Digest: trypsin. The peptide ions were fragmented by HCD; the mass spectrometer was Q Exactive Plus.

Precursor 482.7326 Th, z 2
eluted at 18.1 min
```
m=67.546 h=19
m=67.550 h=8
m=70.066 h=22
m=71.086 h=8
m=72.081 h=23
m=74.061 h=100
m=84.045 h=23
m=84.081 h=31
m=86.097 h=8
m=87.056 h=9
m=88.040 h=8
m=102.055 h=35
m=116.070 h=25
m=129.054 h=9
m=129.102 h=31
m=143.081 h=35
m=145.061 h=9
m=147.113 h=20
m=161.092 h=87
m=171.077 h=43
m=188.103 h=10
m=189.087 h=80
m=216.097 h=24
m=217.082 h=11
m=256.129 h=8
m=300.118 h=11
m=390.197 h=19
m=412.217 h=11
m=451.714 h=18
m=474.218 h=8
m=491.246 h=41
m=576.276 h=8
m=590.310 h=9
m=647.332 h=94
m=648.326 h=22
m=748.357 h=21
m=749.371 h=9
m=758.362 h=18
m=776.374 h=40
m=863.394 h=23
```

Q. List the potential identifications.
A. TSEGVTNEK (very strong)

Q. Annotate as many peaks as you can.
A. 72.081 -> imm. V, 74.061 -> a1, 84.045 -> imm. E-H2O, 84.081 -> imm. K-NH3, 87.056 -> imm. N, 102.055 -> imm. E, 129.102 -> y1-H2O, 147.113 -> y1, 161.092 -> a2, 171.077 -> b2-H2O, 188.103 -> internal TN-CO, 189.087 -> b2, 216.097 -> internal TN, 217.082 -> internal SE, 300.118 -> b3-H2O, 390.197 -> y3, 474.218 -> b5, 491.246 -> y4, 590.310 -> y5, 647.332 -> y6, 758.362 -> y7-H2O, 776.374 -> y7, 863.394 -> y8